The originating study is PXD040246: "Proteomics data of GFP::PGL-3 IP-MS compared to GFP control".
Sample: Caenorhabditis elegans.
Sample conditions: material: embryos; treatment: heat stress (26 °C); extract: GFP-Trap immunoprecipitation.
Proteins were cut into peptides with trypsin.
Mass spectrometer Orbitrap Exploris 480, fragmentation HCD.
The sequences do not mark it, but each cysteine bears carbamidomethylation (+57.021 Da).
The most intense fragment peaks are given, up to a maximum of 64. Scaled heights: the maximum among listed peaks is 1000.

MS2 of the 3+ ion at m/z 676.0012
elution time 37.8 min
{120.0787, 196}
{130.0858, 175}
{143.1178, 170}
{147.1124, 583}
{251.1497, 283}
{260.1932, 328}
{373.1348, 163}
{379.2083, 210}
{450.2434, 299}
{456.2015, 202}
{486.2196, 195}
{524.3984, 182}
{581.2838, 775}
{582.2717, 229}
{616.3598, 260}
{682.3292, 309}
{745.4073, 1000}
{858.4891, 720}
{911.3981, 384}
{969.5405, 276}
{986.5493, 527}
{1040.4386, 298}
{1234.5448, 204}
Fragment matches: 130.0858 = y1-NH3; 147.1124 = y1; 251.1497 = b2; 260.1932 = y2; 373.1348 = int DEQ; 379.2083 = b4; 450.2434 = b5; 456.2015 = b9^2; 486.2196 = int DEQL; 581.2838 = b6; 616.3598 = y5; 682.3292 = b7; 745.4073 = y6; 858.4891 = y7; 911.3981 = b9; 986.5493 = y8; 1040.4386 = b10
First choice: LHGAAMTNDEQLENEIIK (confident)
Molecular formula: C85H140N24O31S; Mass error: -1.0 ppm; Explained intensity: 84%; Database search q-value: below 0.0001; Protein: Leucine aminopeptidase 1 (lap-1, P34629); Species: Caenorhabditis elegans; Order not shown by the fragments: L1-H2, G3-A4, N8-D9, N14-I16